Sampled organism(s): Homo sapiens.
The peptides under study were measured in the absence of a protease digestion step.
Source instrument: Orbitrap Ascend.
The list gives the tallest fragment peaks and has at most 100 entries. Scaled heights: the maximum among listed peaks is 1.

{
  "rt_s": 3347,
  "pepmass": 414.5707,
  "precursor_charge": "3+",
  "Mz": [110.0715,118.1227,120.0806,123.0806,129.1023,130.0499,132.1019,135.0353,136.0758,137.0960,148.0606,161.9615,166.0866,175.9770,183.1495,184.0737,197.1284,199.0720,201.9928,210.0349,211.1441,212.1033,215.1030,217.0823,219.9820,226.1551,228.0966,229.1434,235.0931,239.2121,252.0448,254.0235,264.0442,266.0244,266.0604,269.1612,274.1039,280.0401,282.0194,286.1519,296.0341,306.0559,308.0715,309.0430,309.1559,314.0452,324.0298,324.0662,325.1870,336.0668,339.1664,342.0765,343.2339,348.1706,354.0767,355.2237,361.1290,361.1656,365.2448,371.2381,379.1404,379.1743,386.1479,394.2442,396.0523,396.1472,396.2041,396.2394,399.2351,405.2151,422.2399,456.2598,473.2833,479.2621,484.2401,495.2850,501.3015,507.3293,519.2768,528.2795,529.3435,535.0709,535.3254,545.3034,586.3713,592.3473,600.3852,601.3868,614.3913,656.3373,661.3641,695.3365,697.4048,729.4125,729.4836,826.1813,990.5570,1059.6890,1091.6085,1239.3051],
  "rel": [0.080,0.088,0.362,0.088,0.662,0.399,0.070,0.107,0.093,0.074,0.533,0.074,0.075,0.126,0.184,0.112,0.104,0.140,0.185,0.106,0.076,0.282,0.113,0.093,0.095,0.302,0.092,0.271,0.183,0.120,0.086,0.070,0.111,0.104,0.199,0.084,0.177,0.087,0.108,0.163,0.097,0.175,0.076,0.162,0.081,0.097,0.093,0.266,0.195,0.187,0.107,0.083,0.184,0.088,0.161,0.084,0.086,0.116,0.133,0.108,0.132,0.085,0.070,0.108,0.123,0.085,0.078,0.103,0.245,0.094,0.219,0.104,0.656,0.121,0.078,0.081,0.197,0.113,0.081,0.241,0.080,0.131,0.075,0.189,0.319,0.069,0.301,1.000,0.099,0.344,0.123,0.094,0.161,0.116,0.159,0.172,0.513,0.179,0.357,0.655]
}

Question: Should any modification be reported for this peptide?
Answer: No, none to report.

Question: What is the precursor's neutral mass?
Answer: 1240.690 Da = 3 × (m/z − 1.00728).

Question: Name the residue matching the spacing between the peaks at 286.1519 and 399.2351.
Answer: The spacing of 113.0832 matches leucine or isoleucine (L/I), whose residue mass is 113.0841.

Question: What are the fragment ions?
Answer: 132.1019 -> y1 | 473.2833 -> y4 | 586.3713 -> y5 | 422.2399 -> y7^2 | 286.1519 -> b2 | 399.2351 -> b3 | 528.2795 -> b4 | 656.3373 -> b5 | 456.2598 -> y4-NH3 | 697.4048 -> y6-NH3 | 405.2151 -> b7-NH3^2 | 371.2381 -> a3

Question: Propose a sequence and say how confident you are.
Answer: RELEQLGRQL - firm

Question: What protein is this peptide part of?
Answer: Plectin (PLEC, Q15149), residues 1337 to 1346.

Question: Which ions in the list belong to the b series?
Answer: b2, b3, b4 and b5.

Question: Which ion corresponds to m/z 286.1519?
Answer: It is b2 at m/z 286.1519: the first 2 residues (RE), charge 1+.

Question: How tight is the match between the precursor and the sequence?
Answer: From the calculated m/z, 414.5702, an error of +1.2 ppm follows.